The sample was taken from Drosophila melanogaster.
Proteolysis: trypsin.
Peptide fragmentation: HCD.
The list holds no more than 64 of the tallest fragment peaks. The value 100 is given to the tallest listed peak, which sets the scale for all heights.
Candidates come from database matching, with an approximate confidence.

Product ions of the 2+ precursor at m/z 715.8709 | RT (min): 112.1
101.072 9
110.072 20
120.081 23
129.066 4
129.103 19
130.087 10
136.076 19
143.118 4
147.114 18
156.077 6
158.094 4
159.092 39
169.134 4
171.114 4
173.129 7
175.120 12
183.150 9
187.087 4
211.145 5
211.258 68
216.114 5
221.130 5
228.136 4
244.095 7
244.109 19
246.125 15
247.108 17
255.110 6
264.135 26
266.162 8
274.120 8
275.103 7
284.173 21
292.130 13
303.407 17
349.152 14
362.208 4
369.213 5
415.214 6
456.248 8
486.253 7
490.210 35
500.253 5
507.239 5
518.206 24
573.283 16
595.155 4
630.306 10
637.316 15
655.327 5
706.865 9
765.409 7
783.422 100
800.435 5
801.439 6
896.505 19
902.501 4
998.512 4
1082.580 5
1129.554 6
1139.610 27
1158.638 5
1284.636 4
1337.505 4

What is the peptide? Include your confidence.
QYGWLPISAMHK
Confidence in the match: 99%
Competing matches: -

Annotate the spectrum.
mz,ion
783.422,y7
159.092,immonium W
1139.610,y10
264.135,a2
518.206,b4-NH3
284.173,y2
110.072,immonium H
136.076,immonium Y
244.109,internal-GW
129.103,y1-H2O
896.505,y8
147.114,y1
573.283,y5
637.316,internal-PISAMH
349.152,b3
292.130,b2
630.306,b5-H2O
130.087,y1-NH3
706.865,precursor-H2O^2
183.150,internal-LP-CO
101.072,a1
266.162,y2-H2O
274.120,b2-H2O
765.409,y7-H2O
275.103,b2-NH3
486.253,y4
415.214,y3
1129.554,b10-H2O
216.114,internal-GW-CO
1082.580,y9
211.145,internal-LP
369.213,internal-PISA
500.253,internal-PISAM
1284.636,b11
998.512,b9-H2O

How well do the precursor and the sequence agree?
The calculated m/z comes out at 715.8661, for an error of +6.7 ppm.

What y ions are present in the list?
y1, y2, y3, y4, y5, y7, y8, y9 and y10.